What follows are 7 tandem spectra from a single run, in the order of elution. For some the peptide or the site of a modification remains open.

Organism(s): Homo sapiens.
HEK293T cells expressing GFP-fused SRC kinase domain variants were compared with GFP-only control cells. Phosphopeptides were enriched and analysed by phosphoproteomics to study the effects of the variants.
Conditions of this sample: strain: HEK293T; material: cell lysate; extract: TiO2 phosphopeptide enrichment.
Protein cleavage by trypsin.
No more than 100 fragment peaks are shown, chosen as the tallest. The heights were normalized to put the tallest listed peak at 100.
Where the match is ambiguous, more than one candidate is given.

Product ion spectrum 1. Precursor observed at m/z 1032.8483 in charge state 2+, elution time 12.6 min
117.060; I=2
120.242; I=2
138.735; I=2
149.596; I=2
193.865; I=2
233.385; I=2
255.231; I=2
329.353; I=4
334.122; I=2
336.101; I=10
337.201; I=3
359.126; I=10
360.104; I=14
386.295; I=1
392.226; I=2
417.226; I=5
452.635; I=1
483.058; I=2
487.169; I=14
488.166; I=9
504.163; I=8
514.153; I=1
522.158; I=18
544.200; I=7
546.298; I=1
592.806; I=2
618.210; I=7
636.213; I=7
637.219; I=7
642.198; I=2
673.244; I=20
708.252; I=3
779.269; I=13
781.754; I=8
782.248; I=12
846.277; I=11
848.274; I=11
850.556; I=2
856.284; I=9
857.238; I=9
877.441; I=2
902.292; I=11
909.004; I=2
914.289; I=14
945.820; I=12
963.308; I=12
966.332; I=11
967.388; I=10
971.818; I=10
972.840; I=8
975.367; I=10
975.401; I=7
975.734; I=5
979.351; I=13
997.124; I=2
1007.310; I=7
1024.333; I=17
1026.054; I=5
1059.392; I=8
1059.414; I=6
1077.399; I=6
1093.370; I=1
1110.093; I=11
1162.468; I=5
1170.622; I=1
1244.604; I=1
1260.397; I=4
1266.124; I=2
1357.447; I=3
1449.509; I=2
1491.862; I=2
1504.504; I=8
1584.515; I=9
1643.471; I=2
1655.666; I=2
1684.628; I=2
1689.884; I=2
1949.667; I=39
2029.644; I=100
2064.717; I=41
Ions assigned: no assignments
Assignment: not identified

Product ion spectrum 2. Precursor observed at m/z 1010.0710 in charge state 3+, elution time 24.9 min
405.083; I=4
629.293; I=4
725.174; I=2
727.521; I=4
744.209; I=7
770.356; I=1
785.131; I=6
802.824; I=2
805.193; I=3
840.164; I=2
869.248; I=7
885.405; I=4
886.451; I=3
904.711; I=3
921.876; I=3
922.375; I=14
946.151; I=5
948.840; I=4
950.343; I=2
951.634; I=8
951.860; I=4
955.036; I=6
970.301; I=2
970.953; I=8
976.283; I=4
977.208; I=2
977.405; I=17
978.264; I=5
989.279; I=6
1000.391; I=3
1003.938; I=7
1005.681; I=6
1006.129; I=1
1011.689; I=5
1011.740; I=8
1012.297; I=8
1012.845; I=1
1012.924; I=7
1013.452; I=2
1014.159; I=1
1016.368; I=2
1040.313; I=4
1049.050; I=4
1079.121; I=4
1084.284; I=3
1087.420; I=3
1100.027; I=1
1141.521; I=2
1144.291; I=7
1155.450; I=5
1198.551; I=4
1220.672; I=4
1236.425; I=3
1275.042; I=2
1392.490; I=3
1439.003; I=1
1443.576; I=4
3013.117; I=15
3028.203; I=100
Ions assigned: no assignments
Assignment: not identified

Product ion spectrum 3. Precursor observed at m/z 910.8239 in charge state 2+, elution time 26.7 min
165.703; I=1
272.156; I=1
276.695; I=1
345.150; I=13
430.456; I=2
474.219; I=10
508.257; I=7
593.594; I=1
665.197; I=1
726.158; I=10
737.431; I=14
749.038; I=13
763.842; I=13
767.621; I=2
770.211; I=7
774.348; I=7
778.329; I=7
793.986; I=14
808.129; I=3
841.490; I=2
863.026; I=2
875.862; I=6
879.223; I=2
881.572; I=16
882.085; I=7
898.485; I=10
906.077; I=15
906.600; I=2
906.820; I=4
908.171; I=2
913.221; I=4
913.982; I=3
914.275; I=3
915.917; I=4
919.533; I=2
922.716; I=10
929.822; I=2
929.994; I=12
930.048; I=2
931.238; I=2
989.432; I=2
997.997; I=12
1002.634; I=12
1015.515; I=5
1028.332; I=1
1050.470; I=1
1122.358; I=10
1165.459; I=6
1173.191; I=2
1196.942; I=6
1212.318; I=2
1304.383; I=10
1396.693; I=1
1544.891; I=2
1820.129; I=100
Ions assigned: no assignments
Assignment: none found

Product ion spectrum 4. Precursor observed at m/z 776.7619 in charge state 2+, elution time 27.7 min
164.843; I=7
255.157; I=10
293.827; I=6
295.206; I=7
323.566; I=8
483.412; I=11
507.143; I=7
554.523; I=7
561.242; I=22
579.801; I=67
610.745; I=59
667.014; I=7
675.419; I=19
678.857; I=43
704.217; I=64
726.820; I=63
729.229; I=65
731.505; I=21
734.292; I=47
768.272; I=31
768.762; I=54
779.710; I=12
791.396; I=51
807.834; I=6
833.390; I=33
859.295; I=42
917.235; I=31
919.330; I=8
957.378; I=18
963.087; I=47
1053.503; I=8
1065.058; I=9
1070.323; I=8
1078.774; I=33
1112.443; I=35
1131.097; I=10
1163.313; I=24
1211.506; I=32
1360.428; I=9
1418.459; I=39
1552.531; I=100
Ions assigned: no assignments
Assignment: no confident match

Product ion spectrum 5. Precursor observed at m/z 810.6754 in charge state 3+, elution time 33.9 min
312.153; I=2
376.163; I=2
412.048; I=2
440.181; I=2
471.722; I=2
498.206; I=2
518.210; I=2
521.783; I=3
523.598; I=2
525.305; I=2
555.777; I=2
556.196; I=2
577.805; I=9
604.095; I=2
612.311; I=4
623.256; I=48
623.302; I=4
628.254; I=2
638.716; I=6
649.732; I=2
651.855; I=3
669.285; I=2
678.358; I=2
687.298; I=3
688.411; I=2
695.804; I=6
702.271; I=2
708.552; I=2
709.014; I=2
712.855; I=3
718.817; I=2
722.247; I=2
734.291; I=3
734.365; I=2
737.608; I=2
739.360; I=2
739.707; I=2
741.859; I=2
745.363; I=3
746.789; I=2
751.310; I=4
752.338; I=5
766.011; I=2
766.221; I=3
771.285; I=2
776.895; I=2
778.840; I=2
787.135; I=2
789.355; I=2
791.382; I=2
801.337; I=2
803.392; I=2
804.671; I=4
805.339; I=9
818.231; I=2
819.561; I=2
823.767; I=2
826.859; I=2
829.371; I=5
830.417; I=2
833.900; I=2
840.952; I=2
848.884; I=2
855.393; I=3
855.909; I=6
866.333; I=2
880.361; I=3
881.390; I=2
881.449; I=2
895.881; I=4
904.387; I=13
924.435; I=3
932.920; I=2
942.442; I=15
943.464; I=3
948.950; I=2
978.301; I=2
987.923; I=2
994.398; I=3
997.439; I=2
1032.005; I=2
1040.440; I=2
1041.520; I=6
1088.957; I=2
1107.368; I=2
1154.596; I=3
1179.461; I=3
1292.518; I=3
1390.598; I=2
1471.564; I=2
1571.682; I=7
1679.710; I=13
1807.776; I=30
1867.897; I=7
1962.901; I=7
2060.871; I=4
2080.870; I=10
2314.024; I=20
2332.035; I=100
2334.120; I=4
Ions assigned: no assignments
Assignment: unidentified

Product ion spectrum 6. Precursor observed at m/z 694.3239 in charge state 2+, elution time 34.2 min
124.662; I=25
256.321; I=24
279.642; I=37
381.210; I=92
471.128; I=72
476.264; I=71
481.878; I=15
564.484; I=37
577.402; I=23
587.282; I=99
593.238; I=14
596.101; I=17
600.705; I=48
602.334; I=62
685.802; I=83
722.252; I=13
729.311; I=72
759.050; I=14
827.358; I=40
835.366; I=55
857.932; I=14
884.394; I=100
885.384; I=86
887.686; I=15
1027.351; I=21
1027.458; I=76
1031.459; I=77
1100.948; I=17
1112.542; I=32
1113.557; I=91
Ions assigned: no assignments
Assignment: unknown

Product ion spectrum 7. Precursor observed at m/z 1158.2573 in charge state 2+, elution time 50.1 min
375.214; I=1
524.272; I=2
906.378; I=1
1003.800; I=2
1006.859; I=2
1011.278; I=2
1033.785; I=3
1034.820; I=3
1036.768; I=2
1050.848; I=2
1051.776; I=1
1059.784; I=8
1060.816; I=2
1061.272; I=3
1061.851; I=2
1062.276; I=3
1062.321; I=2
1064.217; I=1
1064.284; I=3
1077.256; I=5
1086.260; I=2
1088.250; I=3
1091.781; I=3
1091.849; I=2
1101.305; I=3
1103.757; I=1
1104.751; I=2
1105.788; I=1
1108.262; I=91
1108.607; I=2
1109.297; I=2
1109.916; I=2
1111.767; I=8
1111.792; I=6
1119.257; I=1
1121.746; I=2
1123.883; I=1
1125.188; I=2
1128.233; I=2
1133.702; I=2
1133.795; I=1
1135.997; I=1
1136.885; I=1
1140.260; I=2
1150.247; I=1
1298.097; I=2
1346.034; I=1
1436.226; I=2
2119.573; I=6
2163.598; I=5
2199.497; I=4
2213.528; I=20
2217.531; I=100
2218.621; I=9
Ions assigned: no assignments
Assignment: unknown